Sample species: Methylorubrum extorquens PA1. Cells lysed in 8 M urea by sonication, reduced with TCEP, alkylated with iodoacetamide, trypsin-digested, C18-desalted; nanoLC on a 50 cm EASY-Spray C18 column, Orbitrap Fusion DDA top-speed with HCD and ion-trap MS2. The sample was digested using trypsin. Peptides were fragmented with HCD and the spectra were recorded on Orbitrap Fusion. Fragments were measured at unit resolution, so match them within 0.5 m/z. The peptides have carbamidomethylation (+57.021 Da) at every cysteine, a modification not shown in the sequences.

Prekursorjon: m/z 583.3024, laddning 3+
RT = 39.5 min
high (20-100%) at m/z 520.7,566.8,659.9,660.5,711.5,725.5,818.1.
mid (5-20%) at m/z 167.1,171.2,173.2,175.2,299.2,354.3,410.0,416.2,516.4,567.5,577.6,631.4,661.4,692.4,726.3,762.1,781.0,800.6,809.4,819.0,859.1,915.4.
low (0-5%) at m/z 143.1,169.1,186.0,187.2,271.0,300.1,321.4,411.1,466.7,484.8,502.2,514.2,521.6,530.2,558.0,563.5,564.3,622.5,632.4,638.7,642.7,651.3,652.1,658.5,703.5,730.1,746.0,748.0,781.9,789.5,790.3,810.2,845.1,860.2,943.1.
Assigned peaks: {"y1+": 175.2, "y5+": 563.5, "y9++": 516.4, "y10++": 566.8, "y11++": 631.4, "y12++": 659.9, "y13++": 725.5, "y14++": 789.5, "y15++": 818.1, "b2+": 171.2, "b3+": 299.2, "a2+": 143.1, "y15-H2O++ or y15-NH3++": 809.4, "prec-H2O+++": 577.6}
Candidate peptides:
  LGQMGETVNVRPGYAR - firm, 99%
Mods: none; Molecular formula: C74H122N24O23S; Calculated monoisotopic mass: 1746.8835 Da; Backbone bonds with an ion: 9 of 15; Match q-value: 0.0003; Protein: Large ribosomal subunit protein bL9 (rplI, A9W8G1); Protein positions: 12-27; Taxon: Methylorubrum extorquens; Neutral mass: 1746.885 Da; Order not shown by the fragments: V8-R11, P12-A15